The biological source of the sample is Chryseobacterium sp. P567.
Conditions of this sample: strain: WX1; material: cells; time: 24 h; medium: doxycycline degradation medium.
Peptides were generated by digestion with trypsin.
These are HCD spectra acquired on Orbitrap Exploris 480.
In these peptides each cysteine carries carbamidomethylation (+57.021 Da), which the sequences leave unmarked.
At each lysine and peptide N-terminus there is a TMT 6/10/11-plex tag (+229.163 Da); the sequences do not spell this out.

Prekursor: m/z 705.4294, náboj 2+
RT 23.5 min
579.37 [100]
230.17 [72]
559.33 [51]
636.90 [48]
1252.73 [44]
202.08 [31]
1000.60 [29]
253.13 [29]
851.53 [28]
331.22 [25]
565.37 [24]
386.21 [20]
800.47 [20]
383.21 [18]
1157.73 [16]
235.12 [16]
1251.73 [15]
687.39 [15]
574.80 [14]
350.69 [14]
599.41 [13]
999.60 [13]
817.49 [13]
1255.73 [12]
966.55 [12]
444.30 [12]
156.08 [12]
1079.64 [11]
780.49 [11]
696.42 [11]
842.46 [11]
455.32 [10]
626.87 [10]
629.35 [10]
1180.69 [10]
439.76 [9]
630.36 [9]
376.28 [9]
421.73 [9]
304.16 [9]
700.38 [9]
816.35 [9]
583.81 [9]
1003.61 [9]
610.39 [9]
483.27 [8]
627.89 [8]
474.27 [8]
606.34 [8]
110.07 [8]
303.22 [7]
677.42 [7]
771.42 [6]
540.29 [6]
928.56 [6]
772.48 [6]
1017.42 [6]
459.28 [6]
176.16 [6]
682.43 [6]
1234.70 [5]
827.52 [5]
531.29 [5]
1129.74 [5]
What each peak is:
y1 +H	156.08
y2 +P	253.13
y3 +K	610.39
y5 +GL	780.49
y6 +A	851.53
y7 +D	966.55
y8 +I	1079.64
b1 +T	331.22
b2 +I	444.30
b3 +D	559.33
b4 +A	630.36
b5 +G	687.39
b6 +L	800.47
b7 +K	1157.73
b7^2	579.37
b8^2 +P	627.89
y2-H2O	235.12
a1	303.22
a6	772.48
a7	1129.74
precursor-H2O^2	696.42
int AGLK	599.41
H immonium	110.07
whole tag	230.17
Possible peptides:
  TIDAGLKPH [very strong, 99%]
PTMs: only the fixed ones | Molecular formula: C58[13C]8H110N14[15N]2O17 | Monoisotopic mass: 1408.8444 Da | Backbone bonds with an ion: 8 of 8 | Measured neutral mass: 1408.844 Da | Peptide ends: one end was not made by the enzyme